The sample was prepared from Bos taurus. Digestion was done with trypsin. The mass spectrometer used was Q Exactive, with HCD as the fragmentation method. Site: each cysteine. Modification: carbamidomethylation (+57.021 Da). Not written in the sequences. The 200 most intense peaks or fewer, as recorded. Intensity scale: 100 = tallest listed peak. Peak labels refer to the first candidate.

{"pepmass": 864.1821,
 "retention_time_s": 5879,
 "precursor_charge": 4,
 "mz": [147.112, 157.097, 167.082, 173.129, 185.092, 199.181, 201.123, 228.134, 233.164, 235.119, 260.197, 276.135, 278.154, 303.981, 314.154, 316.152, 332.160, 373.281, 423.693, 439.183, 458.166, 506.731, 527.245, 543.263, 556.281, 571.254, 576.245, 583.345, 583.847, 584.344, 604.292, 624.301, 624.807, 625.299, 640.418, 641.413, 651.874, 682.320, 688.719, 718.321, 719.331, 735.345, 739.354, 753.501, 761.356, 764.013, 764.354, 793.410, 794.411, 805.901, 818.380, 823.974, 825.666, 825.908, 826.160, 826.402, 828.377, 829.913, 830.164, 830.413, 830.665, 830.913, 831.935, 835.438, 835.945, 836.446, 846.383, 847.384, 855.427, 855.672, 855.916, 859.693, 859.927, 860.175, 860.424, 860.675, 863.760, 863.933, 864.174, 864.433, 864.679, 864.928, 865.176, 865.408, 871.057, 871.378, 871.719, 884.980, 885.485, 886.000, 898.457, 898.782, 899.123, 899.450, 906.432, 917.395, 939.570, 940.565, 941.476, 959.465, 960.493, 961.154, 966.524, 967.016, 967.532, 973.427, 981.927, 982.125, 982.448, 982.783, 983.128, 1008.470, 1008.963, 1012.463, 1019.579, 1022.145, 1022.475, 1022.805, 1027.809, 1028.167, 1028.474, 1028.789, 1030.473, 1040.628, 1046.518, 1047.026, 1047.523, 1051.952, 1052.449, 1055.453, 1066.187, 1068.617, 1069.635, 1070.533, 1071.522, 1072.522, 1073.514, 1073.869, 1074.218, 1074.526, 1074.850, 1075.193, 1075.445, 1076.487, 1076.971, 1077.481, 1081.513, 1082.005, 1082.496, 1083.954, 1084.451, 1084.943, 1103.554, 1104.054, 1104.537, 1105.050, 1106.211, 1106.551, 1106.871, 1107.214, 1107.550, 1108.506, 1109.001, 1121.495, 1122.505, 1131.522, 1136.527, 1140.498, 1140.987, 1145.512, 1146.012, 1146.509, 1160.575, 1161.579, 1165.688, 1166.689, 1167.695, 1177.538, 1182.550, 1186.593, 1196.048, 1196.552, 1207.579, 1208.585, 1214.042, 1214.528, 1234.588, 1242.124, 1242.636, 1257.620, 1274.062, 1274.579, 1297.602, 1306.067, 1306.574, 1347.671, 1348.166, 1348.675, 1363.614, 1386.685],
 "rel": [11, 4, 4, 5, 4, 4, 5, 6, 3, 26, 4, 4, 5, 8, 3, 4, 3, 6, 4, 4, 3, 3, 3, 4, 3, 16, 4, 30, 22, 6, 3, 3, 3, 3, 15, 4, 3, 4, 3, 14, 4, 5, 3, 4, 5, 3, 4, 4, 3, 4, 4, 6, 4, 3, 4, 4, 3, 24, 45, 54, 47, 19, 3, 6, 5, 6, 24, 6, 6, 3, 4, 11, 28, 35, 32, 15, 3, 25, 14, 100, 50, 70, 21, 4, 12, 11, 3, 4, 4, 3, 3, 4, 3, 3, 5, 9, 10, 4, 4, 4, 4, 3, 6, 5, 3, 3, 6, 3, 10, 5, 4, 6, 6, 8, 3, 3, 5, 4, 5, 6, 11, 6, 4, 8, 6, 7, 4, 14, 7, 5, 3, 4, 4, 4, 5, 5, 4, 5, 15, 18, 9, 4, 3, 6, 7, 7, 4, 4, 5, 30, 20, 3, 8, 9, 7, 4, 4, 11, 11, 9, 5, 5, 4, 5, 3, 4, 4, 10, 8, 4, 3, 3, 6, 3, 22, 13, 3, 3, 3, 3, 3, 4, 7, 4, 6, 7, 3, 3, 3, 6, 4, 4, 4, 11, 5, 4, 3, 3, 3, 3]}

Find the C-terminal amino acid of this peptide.
Lysine, written K.

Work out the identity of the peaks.
mz,ion
147.112,y1
260.197,y2
373.281,y3
1068.617,y9
1165.688,y10
583.345,y10²⁺
651.874,y11²⁺
835.438,y14²⁺
884.980,y15²⁺
966.524,y16²⁺
1046.518,y17²⁺
1103.554,y18²⁺
898.457,y22³⁺
1073.869,y27³⁺
1106.211,y28³⁺
829.913,y28⁴⁺
235.119,b2
576.245,b5
761.356,b7
1076.487,b18²⁺
828.377,b21³⁺
871.057,b22³⁺
1027.809,b26³⁺
1297.602,b22-NH3²⁺
859.693,parent-H2O⁴⁺
859.927,parent-NH3⁴⁺
864.174,parent⁴⁺
439.183,internal PPED
527.245,internal PEDGK
624.301,internal PPEDGK
583.847,y10²⁺ 13C
584.344,y10²⁺ 13C2
625.299,internal PPEDGK 13C
830.164,y28⁴⁺ 13C
830.413,y28⁴⁺ 13C2
830.665,y28⁴⁺ 13C3
835.945,y14²⁺ 13C
836.446,y14²⁺ 13C2
860.175,parent-NH3⁴⁺ 13C
860.424,parent-NH3⁴⁺ 13C2
860.675,parent-NH3⁴⁺ 13C3
885.485,y15²⁺ 13C
1047.026,y17²⁺ 13C
1047.523,y17²⁺ 13C2
1104.054,y18²⁺ 13C
1106.551,y28³⁺ 13C
1166.689,y10 13C
1167.695,y10 13C2

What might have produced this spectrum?
HPPEDGKPNYLNCYVYGFHPPQIEIDLLK
Confidence: near certain
Probably mixed in: TFSHELSDFGLESTTGEIPVVAVR, 3+, precursor 864.44. Ions: y6 640.418, y7 753.501, b8 917.395, b10 1121.495, b12 1363.614